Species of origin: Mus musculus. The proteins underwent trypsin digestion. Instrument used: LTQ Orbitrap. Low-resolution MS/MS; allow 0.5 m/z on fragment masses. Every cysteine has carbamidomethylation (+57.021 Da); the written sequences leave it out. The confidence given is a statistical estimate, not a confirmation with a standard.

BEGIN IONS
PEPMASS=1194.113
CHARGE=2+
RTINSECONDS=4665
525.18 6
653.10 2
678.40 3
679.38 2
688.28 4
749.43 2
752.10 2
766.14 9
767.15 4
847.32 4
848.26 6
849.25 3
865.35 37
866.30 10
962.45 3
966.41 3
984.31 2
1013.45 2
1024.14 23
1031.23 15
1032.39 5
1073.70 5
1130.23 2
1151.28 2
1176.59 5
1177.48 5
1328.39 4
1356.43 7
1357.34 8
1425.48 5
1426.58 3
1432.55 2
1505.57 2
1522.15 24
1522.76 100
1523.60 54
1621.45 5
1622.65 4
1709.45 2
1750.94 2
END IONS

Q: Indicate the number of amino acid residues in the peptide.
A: 22 residues.

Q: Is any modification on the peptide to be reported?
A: Yes. Modification(s): a heavy SILAC label on R22.

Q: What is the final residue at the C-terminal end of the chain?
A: Arginine, written R.

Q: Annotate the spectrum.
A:
525.18,y4
688.28,y5
766.14,b8
767.15,b8 iso1
847.32,b9-H2O
848.26,b9-NH3
849.25,b9-NH3 iso1
865.35,b9
866.30,b9 iso1
962.45,b10
1024.14,y18^2
1031.23,y8
1032.39,y8 iso1
1130.23,y9
1328.39,y11
1356.43,b14
1425.48,y12
1426.58,y12 iso1
1505.57,y13-NH3
1522.76,y13
1523.60,y13 iso1
1621.45,y14
1622.65,y14 iso1

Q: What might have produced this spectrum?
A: GAIVPAQEVPPPTVPMDYSWAR[Label:13C(6)] 0.99

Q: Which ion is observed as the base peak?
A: m/z 1522.76 is assigned as y13, that is, the last 13 residues (PPPTVPMDYSWAR), charge 1+.

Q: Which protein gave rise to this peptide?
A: ATP-citrate synthase (Acly, Q91V92), residues 798 to 819.

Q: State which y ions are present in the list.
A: y4, y5, y8, y9, y11, y12, y13, y14 and y18.